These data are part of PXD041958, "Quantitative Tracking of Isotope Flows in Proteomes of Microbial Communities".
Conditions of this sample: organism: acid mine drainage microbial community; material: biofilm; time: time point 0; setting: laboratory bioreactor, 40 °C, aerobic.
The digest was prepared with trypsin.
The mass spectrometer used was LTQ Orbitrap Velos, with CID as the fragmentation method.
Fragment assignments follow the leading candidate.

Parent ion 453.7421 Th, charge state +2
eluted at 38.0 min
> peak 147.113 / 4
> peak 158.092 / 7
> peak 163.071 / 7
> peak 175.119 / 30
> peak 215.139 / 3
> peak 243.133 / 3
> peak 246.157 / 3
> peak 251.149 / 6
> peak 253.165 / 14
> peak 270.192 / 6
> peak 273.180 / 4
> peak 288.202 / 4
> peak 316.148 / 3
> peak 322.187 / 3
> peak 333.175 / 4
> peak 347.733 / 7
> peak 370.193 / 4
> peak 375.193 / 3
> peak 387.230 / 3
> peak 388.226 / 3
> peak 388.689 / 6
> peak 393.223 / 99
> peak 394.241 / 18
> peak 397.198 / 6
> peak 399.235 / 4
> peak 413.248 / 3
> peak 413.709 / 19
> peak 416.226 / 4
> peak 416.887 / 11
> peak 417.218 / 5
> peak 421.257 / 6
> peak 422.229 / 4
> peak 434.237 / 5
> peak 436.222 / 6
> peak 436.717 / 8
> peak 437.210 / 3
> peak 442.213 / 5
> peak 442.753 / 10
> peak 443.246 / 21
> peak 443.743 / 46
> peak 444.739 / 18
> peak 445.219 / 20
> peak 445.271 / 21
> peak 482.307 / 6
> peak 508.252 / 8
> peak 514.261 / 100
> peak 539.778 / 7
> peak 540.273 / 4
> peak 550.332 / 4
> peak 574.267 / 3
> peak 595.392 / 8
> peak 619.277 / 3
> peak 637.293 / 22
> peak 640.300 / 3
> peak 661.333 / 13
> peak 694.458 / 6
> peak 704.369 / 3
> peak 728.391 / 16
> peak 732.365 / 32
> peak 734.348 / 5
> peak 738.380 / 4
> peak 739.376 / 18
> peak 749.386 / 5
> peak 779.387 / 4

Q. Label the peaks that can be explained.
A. y1 = 175.119; y2 = 246.157; y3 = 393.223; y4 = 508.252; y5 = 637.293; y6^2+ = 397.198; b2 = 270.192; b3 = 399.235; b4 = 514.261; b5 = 661.333; b6 = 732.365; y1-NH3 = 158.092; y5-H2O = 619.277; y6-NH3^2+ = 388.689; b2-NH3 = 253.165; a6 = 704.369; precursor-H2O^2+ = 444.739

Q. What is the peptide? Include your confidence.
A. IREDFAR
Confidence: 0.99

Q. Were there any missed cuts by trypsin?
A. 1, C-terminal to R2.

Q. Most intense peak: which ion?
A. m/z 514.261 is labelled b4, which refers to the first 4 residues (IRED), charge 1+.

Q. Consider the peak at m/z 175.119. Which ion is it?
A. m/z 175.119, ion y1, the last residue (R), charge 1+.

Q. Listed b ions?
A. b2, b3, b4, b5 and b6.